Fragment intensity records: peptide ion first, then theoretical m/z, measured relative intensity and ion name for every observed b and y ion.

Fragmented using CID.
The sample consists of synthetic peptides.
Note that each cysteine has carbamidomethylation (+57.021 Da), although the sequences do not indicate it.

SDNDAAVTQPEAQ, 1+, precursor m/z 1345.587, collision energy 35
432.136 1 b4
444.209 5 y4
572.267 12 y5
673.279 1 b7
774.326 3 b8
843.421 1 y8
902.385 9 b9
999.438 5 b10
1128.480 45 b11
1199.517 100 b12

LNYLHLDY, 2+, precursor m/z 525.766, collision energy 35
182.081 25 y1
228.134 40 b2
297.108 10 y2
391.198 18 b3
410.192 6 y3
412.203 5 y6^2
435.229 21 b7^2
469.224 3 y7^2
504.282 5 b4
547.251 22 y4
641.341 10 b5
660.335 33 y5
754.425 12 b6
823.398 100 y6
869.452 52 b7
937.441 18 y7

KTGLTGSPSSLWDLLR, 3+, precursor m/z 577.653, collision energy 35
175.119 3 y1
288.203 10 y2
351.700 15 y5^2
400.255 6 b4
401.287 13 y3
408.242 10 y6^2
415.224 2 b9^2
451.758 6 y7^2
458.740 4 b10^2
495.274 1 y8^2
501.303 22 b5
515.282 41 b11^2
516.314 58 y4
543.801 9 y9^2
558.325 5 b6
587.317 1 y10^2
608.322 28 b12^2
615.828 2 y11^2
645.357 13 b7
666.351 19 y12^2
702.393 100 y5
722.378 13 b14^2
778.920 16 b15^2
801.928 2 y15^2
815.477 7 y6
829.441 5 b9
902.509 7 y7
916.473 7 b10
989.541 2 y8
1029.557 11 b11

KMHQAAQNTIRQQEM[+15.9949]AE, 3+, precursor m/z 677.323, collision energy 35
219.098 6 y2
366.133 5 y3
397.202 1 b3
398.200 3 b7^2
455.222 4 b8^2
495.176 3 y4
505.745 8 b9^2
562.287 19 b10^2
596.297 1 b5
623.234 18 y5
640.338 10 b11^2
667.334 1 b6
704.367 12 b12^2
751.293 4 y6
768.397 36 b13^2
795.393 1 b7
817.384 3 y14^2
832.918 50 b14^2
885.913 3 y15^2
906.436 100 b15^2
907.394 28 y7
909.436 4 b8
941.954 62 b16^2
951.433 3 y16^2
1020.478 4 y8

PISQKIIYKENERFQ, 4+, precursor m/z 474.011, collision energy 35
211.144 6 b2
277.668 3 b5^2
294.145 2 y2
298.176 2 b3
334.211 12 b6^2
390.753 2 b7^2
400.904 2 b10^3
409.544 2 y9^3
426.235 5 b4
438.919 4 b11^3
447.238 15 y10^3
450.246 3 y3
489.937 3 y11^3
533.967 4 b13^3
536.332 3 b9^2
554.330 22 b5
557.270 38 y8^2
561.634 38 y13^3
579.289 2 y4
582.989 6 b14^3
599.328 53 y14^3
613.812 100 y9^2
667.414 2 b6
670.354 39 y10^2
693.331 4 y5
734.401 8 y11^2
822.374 5 y6
950.469 1 y7

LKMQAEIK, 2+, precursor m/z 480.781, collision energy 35
147.113 4 y1
242.186 25 b2
260.197 34 y2
373.227 8 b3
389.239 2 y3
424.239 44 y7^2
460.277 10 y4
501.285 1 b4
572.323 2 b5
588.335 19 y5
701.365 35 b6
719.376 100 y6
814.449 12 b7
847.471 3 y7

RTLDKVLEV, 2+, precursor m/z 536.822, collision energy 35
247.129 8 y2
258.156 2 b2
357.219 6 b6^2
360.213 11 y3
371.240 11 b3
408.247 10 y7^2
413.761 41 b7^2
459.281 2 y4
478.282 100 b8^2
486.267 63 b4
587.376 20 y5
614.362 29 b5
702.403 1 y6
713.430 69 b6
826.515 79 b7
916.535 2 y8
955.557 1 b8

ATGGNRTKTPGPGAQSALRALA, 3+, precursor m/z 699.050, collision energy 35
401.178 1 b5
430.277 9 y4
444.238 19 b9^2
450.767 2 y9^2
492.765 3 b10^2
521.275 5 b11^2
527.804 38 y11^2
543.361 14 y5
556.315 10 y12^2
557.279 9 b6
569.802 6 b12^2
598.313 5 b13^2
604.841 100 y13^2
614.398 27 y6
633.831 14 b14^2
655.365 43 y14^2
658.327 11 b7
701.430 9 y7
719.412 4 y15^2
741.376 7 b16^2
769.936 7 y16^2
776.895 9 b17^2
786.422 53 b8
829.489 42 y8
833.437 7 b18^2
847.987 4 y17^2
887.469 54 b9
900.526 25 y9
905.008 4 y18^2
911.488 5 b19^2
933.519 7 y19^2
947.006 9 b20^2
957.548 20 y10
962.030 37 y20^2
1003.548 3 b21^2
1012.553 4 y21^2
1041.544 23 b11
1054.600 22 y11
1111.622 14 y12
1208.675 21 y13
1309.722 2 y14

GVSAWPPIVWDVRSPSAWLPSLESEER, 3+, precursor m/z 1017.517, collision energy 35
473.727 3 y8^2
501.246 5 b5
872.437 1 y15^2
921.971 3 y16^2
946.448 5 y8
979.484 1 y17^2
996.510 2 b18^2
1053.052 3 b19^2
1072.524 2 y18^2
1122.058 2 y19^2
1227.127 6 y21^2
1275.653 100 y22^2
1368.693 11 y23^2

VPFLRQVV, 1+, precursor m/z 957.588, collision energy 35
344.197 5 b3
457.281 8 b4
501.314 5 y4
613.382 60 b5
614.398 11 y5
741.441 24 b6
761.467 9 y6
840.509 39 b7
858.520 100 y7